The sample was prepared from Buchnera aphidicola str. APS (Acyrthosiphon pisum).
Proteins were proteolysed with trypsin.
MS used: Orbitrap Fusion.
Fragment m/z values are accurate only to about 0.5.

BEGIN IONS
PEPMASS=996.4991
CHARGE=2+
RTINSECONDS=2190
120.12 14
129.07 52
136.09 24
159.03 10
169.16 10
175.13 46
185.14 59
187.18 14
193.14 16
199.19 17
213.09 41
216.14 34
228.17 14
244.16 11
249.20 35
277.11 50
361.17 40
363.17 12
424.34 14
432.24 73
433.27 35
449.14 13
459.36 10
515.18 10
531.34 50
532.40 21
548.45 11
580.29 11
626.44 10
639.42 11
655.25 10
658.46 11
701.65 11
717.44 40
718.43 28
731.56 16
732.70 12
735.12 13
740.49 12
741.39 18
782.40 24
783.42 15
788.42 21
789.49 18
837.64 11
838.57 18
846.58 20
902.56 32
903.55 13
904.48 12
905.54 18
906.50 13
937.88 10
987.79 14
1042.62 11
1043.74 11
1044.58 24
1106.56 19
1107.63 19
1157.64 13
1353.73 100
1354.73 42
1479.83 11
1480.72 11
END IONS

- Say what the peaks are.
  [(120.12, "imm(F)"), (136.09, "imm(Y)"), (175.13, "y1"), (249.20, "a2"), (277.11, "b2"), (424.34, "b3"), (548.45, "b9^2+"), (639.42, "b5"), (741.39, "y12^2+"), (782.40, "y6"), (783.42, "y6 13C"), (987.79, "prec-H2O^2+"), (1044.58, "y8"), (1157.64, "y9"), (1353.73, "y11"), (1354.73, "y11 13C")]

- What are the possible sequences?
  1) IYFSKPVIFDNYSENR | 99%

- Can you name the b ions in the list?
  b2, b3, b5 and b9.

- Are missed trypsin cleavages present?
  There are none.

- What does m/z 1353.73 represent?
  m/z 1353.73 is due to y11, that is, the last 11 residues (PVIFDNYSENR), charge 1+.